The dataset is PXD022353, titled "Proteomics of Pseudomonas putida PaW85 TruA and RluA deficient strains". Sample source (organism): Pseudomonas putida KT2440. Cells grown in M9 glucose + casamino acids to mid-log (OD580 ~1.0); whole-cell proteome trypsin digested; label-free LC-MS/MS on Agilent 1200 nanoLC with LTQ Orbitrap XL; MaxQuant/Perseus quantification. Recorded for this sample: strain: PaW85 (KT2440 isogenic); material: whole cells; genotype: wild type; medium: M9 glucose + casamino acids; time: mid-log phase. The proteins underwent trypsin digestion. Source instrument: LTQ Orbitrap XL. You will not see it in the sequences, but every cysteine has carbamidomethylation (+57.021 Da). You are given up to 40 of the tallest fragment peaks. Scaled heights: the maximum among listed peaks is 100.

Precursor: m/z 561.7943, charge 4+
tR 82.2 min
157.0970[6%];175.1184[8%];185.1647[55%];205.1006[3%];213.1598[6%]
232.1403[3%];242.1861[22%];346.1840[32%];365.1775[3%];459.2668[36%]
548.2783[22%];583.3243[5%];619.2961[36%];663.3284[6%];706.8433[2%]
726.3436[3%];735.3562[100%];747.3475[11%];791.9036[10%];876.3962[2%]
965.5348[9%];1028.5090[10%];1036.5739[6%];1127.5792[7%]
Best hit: LKPGQKPQQTYVEQCLNGR
Reliability: 0.90
Modifications: only the fixed ones
Precursor error: +0.0 ppm
Intensity explained: 35%
Residues the ladder does not order: L1-K2, P3-V12, E13-Q14
Annotated peaks:
- 175.1184: y1
- 232.1403: y2
- 242.1861: b2
- 346.1840: y3
- 459.2668: y4
- 619.2961: y5
- 876.3962: y7